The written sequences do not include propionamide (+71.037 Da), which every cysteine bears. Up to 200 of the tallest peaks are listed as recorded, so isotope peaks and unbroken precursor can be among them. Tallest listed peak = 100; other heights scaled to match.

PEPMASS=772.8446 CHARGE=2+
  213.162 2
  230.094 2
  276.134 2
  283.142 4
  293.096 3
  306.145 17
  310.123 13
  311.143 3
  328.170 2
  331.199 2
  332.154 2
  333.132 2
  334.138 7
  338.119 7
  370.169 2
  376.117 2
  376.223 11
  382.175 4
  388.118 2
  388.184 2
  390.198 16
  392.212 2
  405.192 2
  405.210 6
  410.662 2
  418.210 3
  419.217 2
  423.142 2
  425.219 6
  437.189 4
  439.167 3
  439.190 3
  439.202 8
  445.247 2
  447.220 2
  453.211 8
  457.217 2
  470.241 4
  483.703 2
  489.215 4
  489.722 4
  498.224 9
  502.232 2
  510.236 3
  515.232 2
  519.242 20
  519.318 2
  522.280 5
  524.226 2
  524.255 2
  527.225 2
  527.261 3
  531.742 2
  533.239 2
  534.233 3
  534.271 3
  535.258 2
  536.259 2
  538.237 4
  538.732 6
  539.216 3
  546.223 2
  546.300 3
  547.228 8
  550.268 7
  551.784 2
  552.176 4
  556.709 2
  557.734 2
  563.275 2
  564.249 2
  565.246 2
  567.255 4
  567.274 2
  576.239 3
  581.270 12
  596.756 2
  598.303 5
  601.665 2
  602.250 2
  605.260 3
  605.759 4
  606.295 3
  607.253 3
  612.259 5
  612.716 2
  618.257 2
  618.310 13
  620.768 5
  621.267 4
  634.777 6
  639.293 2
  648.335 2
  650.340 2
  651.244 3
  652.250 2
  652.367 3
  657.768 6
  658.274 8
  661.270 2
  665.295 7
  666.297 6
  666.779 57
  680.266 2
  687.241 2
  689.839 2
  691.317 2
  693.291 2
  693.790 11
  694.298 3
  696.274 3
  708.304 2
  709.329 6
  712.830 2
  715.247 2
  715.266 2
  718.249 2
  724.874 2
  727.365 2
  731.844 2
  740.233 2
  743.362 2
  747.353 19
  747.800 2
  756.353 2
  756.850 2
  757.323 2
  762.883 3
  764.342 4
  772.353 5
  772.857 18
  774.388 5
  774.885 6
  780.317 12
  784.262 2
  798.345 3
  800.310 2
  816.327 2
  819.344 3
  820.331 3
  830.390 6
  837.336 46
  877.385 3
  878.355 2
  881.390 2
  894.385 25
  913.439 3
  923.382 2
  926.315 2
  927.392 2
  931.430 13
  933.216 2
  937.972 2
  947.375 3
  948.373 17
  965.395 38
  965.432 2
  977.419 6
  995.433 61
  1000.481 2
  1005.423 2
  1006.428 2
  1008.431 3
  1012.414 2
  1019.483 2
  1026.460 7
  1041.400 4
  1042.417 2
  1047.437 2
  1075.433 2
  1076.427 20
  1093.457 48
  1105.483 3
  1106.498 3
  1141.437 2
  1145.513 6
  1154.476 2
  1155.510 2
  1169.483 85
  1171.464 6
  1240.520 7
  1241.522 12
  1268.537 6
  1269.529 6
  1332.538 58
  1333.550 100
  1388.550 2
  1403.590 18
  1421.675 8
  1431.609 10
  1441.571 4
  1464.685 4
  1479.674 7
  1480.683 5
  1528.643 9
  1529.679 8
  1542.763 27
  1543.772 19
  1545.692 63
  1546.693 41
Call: IVYCTM[Oxidation]EVEGGEK, probability 0.90
Formula: C65H105N15O24S2 | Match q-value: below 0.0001 | Species: Homo sapiens | Precursor neutral mass: 1543.675 Da | Residues whose order the peaks leave open: G10-K13
Assignments: 1169.483 y10, 995.433 y9, 1332.538 y11, 666.779 y11²⁺, 894.385 y8, 519.242 y5, 747.353 y7, 772.857 prec²⁺, 390.198 y4, 618.310 y6, 931.430 y9-CH4SO, 376.223 b3, 1431.609 y12, 498.224 y9²⁺, 658.274 y11-H2O²⁺ 13C, 1026.460 b8, 550.268 b4, 1268.537 y11-CH4SO, 830.390 y8-CH4SO, 977.419 y9-H2O, 634.777 y11-CH4SO²⁺, 657.768 y11-H2O²⁺, 552.176 int. CTM[Oxidation]E, 764.342 prec-NH3²⁺, 489.215 y9-H2O²⁺, 576.239 y10-H2O²⁺, 439.167 int. YCT, 798.345 b6, 1105.483 y10-CH4SO, 439.190 y8-NH3²⁺, 927.392 b7, 213.162 b2, 1155.510 b9

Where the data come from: Biological source: Homo sapiens. Experimental condition: material: cerebral cortex; clinical group: chronic traumatic encephalopathy; extract: sarkosyl-insoluble fraction. Proteins were proteolysed with trypsin. Mass spectrometer: timsTOF Pro.